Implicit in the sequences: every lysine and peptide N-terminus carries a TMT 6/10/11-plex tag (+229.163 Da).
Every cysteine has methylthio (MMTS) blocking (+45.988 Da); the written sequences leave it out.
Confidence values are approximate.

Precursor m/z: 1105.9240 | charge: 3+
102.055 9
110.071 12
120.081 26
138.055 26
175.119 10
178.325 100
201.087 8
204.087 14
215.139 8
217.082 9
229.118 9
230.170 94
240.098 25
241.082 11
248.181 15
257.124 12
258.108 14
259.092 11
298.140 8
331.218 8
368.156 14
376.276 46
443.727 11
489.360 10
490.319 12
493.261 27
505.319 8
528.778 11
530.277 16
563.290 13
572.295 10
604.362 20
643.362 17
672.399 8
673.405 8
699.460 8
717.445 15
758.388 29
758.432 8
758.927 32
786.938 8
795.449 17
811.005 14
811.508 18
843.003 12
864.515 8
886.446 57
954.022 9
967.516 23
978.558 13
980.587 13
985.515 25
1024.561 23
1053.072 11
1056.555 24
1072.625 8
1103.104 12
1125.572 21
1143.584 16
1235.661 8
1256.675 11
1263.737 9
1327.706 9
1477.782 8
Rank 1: NADIDQVASLAGLGGQVEIEQNFLNNK
Probability: 0.99
Elemental formula: C138[13C]8H237N37[15N]2O48 | Monoisotopic mass: 3314.7512 Da | Error: -0.3 ppm | Share of listed intensity explained: 43%
Peak identities:
376.276 y1 +K
490.319 y2 +N
604.362 y3 +N
717.445 y4 +L
864.515 y5 +F
978.558 y6 +N
1235.661 y8 +EQ
1477.782 y10 +EI
530.277 b3 +NAD
643.362 b4 +I
758.388 b5 +D
886.446 b6 +Q
985.515 b7 +V
1056.555 b8 +A
1143.584 b9 +S
1256.675 b10 +L
1327.706 b11 +A
1125.572 b9-H2O
102.055 Imm-E
120.081 Imm-F
230.170 cleaved tag

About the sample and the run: Material from Mus musculus was analysed. Sample conditions: strain: C57BL/6J; material: quadriceps muscle; extract: TiO2 phosphopeptide enrichment (acetyl-lysine flow-through); sex: male; mixed groups: young, aged, aged + Corylin, pooled reference. Digestion of the proteins employed trypsin. The instrument was Orbitrap Fusion Lumos.